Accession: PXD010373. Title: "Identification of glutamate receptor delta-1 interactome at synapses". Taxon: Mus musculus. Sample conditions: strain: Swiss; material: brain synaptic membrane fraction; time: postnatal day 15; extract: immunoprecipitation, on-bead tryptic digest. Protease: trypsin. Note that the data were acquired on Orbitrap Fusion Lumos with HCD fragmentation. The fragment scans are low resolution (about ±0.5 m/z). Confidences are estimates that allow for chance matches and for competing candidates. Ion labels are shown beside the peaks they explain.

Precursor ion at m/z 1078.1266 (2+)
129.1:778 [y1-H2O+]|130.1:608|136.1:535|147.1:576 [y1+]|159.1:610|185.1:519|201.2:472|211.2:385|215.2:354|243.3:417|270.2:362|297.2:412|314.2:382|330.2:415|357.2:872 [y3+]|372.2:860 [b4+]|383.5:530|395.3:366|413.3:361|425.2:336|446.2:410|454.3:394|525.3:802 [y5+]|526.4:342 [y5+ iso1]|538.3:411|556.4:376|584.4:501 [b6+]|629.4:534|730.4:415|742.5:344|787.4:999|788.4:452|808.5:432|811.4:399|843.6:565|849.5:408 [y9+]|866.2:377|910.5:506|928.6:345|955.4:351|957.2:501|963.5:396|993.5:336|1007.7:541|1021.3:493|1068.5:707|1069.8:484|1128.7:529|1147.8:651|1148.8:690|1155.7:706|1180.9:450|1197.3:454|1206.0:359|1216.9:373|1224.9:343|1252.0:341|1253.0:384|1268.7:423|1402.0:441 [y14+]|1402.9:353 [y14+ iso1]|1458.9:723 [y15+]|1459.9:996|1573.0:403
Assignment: DQGAVLLGPVKDLGPVAPAPIK
Assignment confidence: 90%
Alternative assignments: none
Mods: none | Monoisotopic mass: 2154.2412 Da | Cleavages seen: 8 of 21 | From protein: Microtubule-associated protein 6 (Map6, Q7TSJ2) | Species: Mus musculus | Order not shown by the fragments: D1-A4, V5-L6, P9-L13, G14-A17, P18-A19, P20-I21